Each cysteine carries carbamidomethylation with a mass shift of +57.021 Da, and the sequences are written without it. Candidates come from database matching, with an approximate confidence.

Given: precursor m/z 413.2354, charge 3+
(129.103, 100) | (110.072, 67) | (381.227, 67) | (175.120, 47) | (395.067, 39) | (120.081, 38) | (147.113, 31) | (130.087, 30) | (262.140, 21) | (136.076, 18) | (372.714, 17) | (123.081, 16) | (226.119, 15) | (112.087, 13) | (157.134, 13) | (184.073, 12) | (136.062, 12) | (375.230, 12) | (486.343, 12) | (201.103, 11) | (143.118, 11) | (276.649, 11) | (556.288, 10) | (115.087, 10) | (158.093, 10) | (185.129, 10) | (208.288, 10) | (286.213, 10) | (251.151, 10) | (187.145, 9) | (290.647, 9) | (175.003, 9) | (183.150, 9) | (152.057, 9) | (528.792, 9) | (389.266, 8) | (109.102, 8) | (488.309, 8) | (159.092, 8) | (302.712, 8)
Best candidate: DKAQHAVILDK
Assignment confidence: 0.99
Calculated monoisotopic mass: 1236.6826 Da | Bonds covered: 4 of 10 | From protein: Small ribosomal subunit protein eS25 (rps-25, Q7SC06) | Species: Neurospora crassa | Observed mass: 1236.684 Da
Fragment annotation:
- y1 +K, 147.113
- y2 +D, 262.140
- y4 +IL, 488.309
- b5^2+, 290.647
- y1-18, 129.103
- y1-17, 130.087
- b2-18, 226.119
- imm. H, 110.072

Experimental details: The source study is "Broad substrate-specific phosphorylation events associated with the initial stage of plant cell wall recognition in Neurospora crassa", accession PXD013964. Sample origin: Neurospora crassa. The proteins had been digested by trypsin. The data come from Q Exactive.